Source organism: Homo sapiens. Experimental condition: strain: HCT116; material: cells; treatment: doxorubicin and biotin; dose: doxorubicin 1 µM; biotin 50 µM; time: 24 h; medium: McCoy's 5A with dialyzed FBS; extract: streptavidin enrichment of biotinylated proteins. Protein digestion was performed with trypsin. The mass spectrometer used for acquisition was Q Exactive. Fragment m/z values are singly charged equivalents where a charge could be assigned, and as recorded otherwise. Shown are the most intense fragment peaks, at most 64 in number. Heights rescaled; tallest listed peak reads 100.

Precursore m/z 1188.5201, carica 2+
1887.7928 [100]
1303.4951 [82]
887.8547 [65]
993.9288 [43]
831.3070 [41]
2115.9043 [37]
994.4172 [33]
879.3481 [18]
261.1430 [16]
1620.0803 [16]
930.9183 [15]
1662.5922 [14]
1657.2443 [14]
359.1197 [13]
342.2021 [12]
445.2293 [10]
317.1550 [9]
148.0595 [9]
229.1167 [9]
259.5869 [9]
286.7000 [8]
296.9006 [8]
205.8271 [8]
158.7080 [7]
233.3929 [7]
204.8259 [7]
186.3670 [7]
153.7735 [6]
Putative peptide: SVHC[+305.0682]QAGDTVGEGDLLVELE, probability 0.35
Observed mass: 2375.026 Da
Fragment assignments:
148.0595 y1
261.1430 y2
1303.4951 b10
831.3070 b14^2+
887.8547 b15^2+
1887.7928 b16
993.9288 b17^2+
2115.9043 b18
879.3481 b15-NH3^2+
229.1167 internal DL
342.2021 internal DLL
359.1197 internal GEGD